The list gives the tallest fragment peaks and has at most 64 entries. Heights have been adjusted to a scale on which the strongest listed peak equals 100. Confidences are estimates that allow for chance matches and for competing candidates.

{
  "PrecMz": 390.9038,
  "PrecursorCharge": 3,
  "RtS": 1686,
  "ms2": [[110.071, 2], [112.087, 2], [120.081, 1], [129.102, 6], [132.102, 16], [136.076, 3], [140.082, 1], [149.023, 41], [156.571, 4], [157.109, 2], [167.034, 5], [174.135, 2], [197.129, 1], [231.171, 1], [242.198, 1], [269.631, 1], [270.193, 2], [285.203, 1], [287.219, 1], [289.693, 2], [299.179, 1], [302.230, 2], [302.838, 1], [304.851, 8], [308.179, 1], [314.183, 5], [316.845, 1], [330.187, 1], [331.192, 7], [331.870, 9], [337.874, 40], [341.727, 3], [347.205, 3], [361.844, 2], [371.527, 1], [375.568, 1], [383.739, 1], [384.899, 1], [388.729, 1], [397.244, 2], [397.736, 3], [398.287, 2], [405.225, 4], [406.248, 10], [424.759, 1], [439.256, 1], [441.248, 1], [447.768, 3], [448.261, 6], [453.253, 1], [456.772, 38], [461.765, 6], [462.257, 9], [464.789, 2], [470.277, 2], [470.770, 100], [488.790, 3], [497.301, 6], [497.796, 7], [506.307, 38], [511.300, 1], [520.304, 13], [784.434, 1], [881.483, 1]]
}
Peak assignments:
y1	132.10
y2	231.17
b2	270.19
b3	398.29
b5++	341.73
b6++	406.25
b7++	470.77
b8++	520.30
b6-H2O++	397.24
b6-NH3++	397.74
b7-H2O++	461.77
b7-NH3++	462.26
b8-H2O++	511.30
a2	242.20
prec-H2O+++	384.90
immonium R-NH3	112.09
Best match: RLKQREEVL [very high]
Mods: none; Chemical formula: C50H91N17O15; Share of listed intensity explained: 39%; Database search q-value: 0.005

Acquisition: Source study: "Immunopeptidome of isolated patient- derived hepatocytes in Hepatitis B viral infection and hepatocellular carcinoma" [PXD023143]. Taxonomy: Homo sapiens. Sample conditions: extract: HLA-I bound peptides (immunoprecipitation). Protease digestion: not performed. The peptide ions were fragmented by HCD; the mass spectrometer was Orbitrap Fusion Lumos.